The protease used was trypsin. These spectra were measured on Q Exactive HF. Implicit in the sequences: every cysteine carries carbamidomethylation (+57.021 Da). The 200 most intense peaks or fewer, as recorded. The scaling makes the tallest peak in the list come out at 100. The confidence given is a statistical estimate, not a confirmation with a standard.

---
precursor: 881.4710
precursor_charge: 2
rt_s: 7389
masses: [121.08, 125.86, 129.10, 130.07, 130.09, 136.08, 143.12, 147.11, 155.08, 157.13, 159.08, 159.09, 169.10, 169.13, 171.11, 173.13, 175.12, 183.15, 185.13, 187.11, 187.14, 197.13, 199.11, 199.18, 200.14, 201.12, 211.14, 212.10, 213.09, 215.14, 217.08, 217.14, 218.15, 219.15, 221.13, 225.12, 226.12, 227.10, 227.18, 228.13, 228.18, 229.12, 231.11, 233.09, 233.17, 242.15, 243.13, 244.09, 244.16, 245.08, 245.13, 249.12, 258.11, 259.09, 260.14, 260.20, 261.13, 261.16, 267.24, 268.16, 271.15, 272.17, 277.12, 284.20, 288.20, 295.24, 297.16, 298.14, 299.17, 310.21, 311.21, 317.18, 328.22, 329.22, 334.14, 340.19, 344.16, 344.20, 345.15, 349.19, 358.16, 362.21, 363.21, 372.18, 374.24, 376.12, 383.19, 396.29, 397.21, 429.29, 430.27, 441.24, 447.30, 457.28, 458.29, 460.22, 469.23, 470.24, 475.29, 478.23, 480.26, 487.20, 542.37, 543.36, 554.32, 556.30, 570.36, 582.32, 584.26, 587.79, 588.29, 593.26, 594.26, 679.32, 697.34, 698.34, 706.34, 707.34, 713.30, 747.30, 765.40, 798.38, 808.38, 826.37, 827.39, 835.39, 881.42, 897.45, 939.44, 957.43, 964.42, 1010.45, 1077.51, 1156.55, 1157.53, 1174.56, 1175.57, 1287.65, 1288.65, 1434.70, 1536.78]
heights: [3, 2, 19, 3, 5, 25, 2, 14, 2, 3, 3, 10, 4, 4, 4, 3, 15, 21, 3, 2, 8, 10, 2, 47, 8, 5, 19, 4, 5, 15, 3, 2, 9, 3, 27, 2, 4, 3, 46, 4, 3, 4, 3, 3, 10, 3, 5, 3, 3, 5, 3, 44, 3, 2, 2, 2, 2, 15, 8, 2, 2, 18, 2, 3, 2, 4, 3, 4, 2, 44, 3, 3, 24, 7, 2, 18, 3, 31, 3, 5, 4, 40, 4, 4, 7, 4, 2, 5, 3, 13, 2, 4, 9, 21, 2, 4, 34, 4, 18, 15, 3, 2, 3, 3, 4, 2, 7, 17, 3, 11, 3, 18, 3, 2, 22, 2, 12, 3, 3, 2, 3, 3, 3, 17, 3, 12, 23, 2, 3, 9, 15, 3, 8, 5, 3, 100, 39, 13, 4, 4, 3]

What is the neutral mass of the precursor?
1760.927 Da, i.e. (m/z − 1.00728) × 2.

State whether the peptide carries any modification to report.
Negative.

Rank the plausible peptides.
LLTFLPLEEIDEMAK (confidence 99%)

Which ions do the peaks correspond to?
129.10 → y1-18
130.09 → y1-17
147.11 → y1
183.15 → internal-LP-28
187.14 → internal-LT-28
197.13 → internal-LT-18
199.18 → a2
200.14 → y2-18
201.12 → y2-17
211.14 → internal-LP
215.14 → internal-LT
217.08 → internal-DE-28
218.15 → y2
221.13 → internal-TF-28
225.12 → internal-LE-18
227.18 → b2
229.12 → internal-ID
231.11 → internal-TF-18
233.17 → internal-FL-28
243.13 → internal-LE
245.08 → internal-DE
249.12 → internal-TF
259.09 → internal-EE
261.16 → internal-FL
310.21 → b3-18
311.21 → b3-18 isotope
328.22 → b3
329.22 → b3 isotope
340.19 → internal-PLE
344.20 → internal-LTF-18
349.19 → y3
358.16 → internal-EID
362.21 → internal-LTF
363.21 → internal-LTF isotope
376.12 → internal-DEM
447.30 → a4
457.28 → b4-18
458.29 → b4-18 isotope
460.22 → y4-18
469.23 → internal-PLEE
470.24 → internal-PLEE isotope
475.29 → b4
478.23 → y4
487.20 → internal-EEID
570.36 → b5-18
582.32 → internal-PLEEI
587.79 → y10(2+)
588.29 → y10(2+) isotope
593.26 → y5
697.34 → internal-PLEEID
698.34 → internal-PLEEID isotope
706.34 → y6
707.34 → y6 isotope
835.39 → y7
964.42 → y8
1077.51 → y9
1156.55 → y10-18
1157.53 → y10-17
1174.56 → y10
1175.57 → y10 isotope
1287.65 → y11
1288.65 → y11 isotope
1434.70 → y12

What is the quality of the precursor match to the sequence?
The expected m/z is 881.4708, making the error +0.2 ppm.

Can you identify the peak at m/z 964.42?
The signal at m/z 964.42 corresponds to y8, namely the last 8 residues (EEIDEMAK), charge 1+.

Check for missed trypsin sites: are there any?
Zero missed sites.

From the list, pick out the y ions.
y1, y2, y3, y4, y5, y6, y7, y8, y9, y10, y11 and y12.